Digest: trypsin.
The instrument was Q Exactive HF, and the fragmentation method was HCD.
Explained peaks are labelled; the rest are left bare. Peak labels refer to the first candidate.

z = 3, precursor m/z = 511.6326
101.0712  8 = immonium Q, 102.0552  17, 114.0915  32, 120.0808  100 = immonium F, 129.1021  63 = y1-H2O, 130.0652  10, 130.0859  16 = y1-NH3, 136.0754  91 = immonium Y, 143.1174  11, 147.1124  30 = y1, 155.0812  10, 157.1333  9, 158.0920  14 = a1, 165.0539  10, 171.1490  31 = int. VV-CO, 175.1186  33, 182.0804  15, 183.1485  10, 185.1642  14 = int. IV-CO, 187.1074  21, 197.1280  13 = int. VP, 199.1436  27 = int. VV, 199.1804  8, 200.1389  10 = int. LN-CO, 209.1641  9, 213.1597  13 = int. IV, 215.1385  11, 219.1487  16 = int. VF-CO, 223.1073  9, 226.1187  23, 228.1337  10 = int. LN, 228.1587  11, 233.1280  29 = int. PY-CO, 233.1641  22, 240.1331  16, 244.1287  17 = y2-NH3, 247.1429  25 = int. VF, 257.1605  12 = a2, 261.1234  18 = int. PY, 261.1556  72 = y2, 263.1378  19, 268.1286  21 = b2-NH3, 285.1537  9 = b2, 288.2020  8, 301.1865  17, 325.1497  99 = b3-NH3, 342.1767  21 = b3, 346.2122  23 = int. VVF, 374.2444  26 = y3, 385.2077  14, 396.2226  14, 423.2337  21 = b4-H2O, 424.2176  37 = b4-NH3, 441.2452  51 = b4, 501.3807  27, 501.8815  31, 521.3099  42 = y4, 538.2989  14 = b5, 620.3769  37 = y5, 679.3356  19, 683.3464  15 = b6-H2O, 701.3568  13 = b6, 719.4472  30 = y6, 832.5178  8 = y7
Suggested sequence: (cam)-QVGVPYIVVFLNK
Confidence: more likely than not
Other candidates: -